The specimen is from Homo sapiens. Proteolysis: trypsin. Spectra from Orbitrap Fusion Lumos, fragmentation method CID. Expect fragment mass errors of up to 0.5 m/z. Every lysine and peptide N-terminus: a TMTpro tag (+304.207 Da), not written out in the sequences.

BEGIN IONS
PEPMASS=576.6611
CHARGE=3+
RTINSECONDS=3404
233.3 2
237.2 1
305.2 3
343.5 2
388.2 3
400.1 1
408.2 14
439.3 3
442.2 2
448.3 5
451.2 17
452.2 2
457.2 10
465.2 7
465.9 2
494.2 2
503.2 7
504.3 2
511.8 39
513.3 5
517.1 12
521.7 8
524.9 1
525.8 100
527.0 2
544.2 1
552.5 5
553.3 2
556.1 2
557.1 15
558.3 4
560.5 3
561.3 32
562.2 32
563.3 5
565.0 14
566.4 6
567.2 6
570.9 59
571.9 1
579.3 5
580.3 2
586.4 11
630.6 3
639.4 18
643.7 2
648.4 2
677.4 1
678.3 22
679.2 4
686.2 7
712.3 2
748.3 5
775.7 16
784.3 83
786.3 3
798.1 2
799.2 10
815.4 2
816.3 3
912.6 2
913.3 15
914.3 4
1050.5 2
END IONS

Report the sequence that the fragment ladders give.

For the precursor at m/z 576.6611 in charge state 3+, the neutral mass is 1726.961 Da.

y series read C-terminus first; origin at water plus a proton (19.018):
y1 451.2: +432.2 = K(+304.21)
y2 579.3: +128.1 = Q
y3 678.3: +99.0 = V
y4 815.4: +137.1 = H
MH+ exceeds the last y ion by 912.6, corresponding to a gap, not read here

The b series goes from the N-terminus, and its starting value is a proton (1.007):
b1 442.2: +441.2 = H with the terminal +304.21
b2 557.1: +114.9 = D
b3 686.2: +129.1 = E
b4 799.2: +113.0 = L/I
b5 913.3: +114.1 = N
b6 1050.5: +137.2 = H
What is left from the last b ion to MH+ less water: 659.5 = a gap, not read here

The peptide that matches is HDEINHVQK, with a calculated mass of 1726.961 Da. The steps do not tell L from I, so the letters chosen there are not shown by the ladders.

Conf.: 0.99
Peak identities: 408.2 y4++, 442.2 b1+, 451.2 y1+, 452.2 y1+ M+1, 457.2 b5++, 465.2 y5++, 517.1 b6-NH3++ or b6-H2O++, 521.7 y6++, 525.8 b6++, 557.1 b2+, 558.3 b2+ M+1, 561.3 y2-H2O+, 562.2 y2-NH3+, 563.3 y2-NH3+ M+1, 570.9 prec-H2O+++, 579.3 y2+, 580.3 y2+ M+1, 586.4 y7++, 639.4 b8++, 678.3 y3+, 679.2 y3+ M+1, 686.2 b3+, 799.2 b4+, 815.4 y4+, 913.3 b5+, 914.3 b5+ M+1, 1050.5 b6+